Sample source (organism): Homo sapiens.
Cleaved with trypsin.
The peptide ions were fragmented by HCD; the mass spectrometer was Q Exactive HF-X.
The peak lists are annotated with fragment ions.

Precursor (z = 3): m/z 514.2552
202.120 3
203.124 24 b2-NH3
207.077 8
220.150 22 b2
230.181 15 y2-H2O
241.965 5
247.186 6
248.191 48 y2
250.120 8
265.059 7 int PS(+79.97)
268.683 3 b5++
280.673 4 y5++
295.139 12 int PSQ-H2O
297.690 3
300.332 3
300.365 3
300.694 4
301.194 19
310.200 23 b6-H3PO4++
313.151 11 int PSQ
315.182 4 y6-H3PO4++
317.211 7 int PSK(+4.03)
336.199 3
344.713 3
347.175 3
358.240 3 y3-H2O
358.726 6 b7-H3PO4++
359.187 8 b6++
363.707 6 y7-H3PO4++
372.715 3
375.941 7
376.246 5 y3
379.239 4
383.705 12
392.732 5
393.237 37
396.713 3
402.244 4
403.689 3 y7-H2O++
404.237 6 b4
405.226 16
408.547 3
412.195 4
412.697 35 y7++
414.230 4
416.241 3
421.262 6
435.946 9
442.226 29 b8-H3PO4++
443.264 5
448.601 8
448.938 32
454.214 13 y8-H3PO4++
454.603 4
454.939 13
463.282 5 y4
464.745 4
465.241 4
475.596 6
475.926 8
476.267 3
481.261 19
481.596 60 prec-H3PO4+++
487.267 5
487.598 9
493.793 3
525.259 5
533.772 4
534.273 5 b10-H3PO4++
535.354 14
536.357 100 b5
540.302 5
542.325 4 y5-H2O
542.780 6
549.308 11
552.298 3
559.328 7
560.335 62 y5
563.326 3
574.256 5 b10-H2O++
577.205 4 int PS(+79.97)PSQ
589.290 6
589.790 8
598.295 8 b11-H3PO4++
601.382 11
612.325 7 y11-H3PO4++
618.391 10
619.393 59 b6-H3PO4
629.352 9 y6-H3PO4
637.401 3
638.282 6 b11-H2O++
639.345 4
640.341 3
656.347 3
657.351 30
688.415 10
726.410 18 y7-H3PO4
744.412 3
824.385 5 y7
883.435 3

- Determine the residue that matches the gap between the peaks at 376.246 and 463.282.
  Observed 87.036, residue mass 87.032, matched to serine (S).

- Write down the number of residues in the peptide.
  Residues: 13.

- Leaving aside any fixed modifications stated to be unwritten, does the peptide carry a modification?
  Yes, the following: a heavy SILAC label on R2, a SILAC label on K5, phosphorylation on T6, phosphorylation on S8 and a SILAC label on K13.

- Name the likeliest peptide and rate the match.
  GR(+6.02)PSK(+4.03)T(+79.97)PS(+79.97)PSQPK(+4.03) [99%]

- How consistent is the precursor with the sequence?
  Using the theoretical m/z of 514.2538, one obtains an error of +2.8 ppm.